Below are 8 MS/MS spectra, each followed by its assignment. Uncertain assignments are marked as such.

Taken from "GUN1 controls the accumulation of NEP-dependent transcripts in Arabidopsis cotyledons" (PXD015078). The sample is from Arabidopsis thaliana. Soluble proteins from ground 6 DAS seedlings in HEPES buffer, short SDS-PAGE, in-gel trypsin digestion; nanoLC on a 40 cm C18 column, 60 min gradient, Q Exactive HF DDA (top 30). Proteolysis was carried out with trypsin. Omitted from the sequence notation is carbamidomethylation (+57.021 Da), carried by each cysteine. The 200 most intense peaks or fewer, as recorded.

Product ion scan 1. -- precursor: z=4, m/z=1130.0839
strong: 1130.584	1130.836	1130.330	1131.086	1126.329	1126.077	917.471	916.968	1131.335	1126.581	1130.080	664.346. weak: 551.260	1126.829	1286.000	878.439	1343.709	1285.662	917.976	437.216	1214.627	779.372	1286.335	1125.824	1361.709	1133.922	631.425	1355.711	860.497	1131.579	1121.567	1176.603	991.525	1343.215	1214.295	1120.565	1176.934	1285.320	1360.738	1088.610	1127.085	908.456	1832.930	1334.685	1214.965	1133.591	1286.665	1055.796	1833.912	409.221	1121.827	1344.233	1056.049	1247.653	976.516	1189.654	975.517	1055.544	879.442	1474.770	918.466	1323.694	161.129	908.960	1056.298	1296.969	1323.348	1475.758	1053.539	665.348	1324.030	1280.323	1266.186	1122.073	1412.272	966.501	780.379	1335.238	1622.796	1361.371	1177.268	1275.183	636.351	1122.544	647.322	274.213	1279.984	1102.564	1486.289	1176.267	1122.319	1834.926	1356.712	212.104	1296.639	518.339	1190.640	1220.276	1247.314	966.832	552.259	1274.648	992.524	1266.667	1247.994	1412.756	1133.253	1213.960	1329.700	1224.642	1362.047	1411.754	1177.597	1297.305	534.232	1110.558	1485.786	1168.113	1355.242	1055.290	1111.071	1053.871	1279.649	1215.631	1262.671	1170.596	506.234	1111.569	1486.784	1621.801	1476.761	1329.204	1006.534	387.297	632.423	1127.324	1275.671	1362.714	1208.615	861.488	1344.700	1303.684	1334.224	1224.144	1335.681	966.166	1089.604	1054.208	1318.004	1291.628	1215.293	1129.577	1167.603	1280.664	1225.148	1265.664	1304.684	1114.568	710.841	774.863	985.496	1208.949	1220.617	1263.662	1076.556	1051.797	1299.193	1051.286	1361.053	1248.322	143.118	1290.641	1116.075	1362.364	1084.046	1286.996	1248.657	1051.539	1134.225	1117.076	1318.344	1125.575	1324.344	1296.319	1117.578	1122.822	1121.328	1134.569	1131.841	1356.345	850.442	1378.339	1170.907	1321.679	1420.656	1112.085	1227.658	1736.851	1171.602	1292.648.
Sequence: unidentified

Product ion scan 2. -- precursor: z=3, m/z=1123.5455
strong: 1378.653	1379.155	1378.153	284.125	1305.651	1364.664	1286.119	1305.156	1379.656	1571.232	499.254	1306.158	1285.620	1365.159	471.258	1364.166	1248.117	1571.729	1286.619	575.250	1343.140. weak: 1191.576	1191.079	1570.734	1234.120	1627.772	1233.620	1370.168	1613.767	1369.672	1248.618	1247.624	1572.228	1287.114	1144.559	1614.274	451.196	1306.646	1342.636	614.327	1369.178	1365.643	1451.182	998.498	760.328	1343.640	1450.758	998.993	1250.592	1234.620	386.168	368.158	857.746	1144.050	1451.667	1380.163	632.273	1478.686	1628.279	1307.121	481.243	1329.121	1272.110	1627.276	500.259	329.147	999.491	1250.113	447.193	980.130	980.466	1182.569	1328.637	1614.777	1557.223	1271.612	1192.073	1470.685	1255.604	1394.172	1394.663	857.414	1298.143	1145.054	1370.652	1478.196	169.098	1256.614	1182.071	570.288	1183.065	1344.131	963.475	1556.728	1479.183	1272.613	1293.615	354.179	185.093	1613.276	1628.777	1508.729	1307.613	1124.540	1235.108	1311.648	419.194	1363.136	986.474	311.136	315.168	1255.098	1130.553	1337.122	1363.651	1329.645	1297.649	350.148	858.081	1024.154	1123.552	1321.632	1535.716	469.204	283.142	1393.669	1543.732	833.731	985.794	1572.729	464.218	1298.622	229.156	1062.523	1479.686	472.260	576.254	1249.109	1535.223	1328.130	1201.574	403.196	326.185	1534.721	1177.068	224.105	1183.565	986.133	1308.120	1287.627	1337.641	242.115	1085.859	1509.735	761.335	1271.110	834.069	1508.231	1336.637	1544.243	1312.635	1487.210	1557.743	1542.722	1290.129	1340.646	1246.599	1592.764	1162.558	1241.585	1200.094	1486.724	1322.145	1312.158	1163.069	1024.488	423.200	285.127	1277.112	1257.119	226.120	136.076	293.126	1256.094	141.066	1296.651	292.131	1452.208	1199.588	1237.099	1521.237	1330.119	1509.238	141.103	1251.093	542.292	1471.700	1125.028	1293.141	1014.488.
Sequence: no reliable match

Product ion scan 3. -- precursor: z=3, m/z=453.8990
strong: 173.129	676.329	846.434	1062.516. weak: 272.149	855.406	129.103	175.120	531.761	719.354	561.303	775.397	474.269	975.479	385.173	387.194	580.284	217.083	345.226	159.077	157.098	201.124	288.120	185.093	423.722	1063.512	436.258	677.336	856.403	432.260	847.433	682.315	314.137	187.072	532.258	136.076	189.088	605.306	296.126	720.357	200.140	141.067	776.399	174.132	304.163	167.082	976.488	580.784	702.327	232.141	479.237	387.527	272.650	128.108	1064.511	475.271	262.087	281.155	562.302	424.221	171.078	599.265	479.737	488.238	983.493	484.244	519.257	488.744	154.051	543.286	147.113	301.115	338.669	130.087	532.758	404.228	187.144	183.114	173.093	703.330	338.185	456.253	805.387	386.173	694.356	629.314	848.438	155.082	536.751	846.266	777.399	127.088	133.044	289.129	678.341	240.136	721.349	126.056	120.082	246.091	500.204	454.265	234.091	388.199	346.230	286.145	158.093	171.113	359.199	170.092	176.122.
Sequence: no confident match

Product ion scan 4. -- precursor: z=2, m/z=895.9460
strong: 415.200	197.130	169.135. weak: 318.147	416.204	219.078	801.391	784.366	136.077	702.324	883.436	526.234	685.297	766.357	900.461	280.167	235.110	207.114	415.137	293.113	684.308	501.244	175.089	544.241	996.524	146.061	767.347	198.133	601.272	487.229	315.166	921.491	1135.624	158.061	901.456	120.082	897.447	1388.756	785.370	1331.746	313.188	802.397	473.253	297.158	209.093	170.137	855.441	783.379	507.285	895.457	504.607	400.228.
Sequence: unidentified

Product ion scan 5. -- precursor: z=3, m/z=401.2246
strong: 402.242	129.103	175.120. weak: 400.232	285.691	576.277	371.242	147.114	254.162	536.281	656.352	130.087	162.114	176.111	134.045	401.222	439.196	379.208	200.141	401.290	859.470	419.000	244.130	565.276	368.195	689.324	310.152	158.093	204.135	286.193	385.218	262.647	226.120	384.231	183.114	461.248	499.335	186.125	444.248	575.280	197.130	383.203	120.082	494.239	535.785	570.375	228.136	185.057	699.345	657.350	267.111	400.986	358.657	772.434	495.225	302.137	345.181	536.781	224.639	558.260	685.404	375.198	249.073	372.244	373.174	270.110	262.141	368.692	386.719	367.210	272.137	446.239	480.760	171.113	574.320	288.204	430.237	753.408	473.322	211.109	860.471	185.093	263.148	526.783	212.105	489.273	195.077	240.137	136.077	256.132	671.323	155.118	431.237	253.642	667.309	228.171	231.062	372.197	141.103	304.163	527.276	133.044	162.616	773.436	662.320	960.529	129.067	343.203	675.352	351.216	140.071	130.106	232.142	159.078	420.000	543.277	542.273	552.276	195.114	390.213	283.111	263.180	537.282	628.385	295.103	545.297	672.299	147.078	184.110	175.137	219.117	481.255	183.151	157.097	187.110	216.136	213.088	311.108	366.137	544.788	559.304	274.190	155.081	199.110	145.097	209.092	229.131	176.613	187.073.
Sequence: none found

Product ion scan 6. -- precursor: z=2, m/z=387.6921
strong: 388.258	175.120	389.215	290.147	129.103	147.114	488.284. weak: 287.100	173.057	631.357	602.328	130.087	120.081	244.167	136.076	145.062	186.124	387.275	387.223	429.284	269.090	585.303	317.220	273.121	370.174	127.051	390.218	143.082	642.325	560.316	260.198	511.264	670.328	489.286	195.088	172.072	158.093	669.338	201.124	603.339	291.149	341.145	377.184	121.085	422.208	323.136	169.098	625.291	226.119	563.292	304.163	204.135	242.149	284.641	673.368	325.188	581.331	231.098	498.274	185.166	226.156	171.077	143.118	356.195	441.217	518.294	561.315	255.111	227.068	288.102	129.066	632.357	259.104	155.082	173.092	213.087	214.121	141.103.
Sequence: DGNVVDR
Posterior probability: 0.40
Alternative assignments: something else (prob. 0.60)
Ion assignments:
y1	175.120
y2	290.147
y4	488.284
y5	602.328
b2	173.057
b3	287.100
y1-NH3	158.093
y2-NH3	273.121
y5-NH3	585.303
y6-NH3	642.325
b3-H2O	269.090
a2	145.062
a3	259.104
internal GN	172.072
internal NV-CO	186.124
internal NV	214.121
b3 iso1	288.102
y2 iso1	291.149
y4 iso1	489.286

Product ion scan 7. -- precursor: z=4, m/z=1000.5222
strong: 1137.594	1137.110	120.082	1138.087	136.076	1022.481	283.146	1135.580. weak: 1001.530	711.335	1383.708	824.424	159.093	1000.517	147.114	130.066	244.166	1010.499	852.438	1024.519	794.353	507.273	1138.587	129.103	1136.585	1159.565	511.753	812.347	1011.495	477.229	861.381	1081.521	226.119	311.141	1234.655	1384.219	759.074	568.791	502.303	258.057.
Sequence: SIQHSDGSPLLVYTDLPQVEEFLTRPEFVITNEPK
Posterior probability: 0.60
Alternative assignments: something else (prob. 0.40)
Ion assignments:
y1	147.114
y2	244.166
y17^2+	1024.519
y19^2+	1137.110
b8	812.347
b10	1022.481
b10^2+	511.753
b11	1135.580
b12	1234.655
y1-H2O	129.103
b8-H2O	794.353
b20-H2O^2+	1081.521
p^4+	1000.517
internal PQ	226.119
Imm-F	120.082
Imm-Y	136.076
b11 iso1	1136.585

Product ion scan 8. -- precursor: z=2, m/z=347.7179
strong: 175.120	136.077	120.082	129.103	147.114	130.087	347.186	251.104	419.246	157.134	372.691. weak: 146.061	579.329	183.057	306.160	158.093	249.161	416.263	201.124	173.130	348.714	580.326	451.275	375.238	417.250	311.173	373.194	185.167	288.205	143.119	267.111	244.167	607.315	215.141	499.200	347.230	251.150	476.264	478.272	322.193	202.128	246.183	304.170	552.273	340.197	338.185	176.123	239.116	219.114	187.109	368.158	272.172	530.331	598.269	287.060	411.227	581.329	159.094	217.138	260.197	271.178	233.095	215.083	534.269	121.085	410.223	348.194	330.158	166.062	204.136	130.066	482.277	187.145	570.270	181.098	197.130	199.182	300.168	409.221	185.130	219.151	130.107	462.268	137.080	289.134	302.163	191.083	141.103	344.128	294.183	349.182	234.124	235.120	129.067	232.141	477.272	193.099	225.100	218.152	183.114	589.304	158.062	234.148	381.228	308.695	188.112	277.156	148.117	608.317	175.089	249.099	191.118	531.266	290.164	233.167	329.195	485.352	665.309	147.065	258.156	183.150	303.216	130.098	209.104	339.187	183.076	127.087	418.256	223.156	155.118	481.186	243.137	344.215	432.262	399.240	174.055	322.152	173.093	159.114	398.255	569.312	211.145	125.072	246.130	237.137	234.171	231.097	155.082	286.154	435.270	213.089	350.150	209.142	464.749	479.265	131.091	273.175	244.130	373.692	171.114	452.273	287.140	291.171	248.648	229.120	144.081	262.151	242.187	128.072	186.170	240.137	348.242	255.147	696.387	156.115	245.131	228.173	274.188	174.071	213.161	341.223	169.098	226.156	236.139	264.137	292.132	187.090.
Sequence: unassigned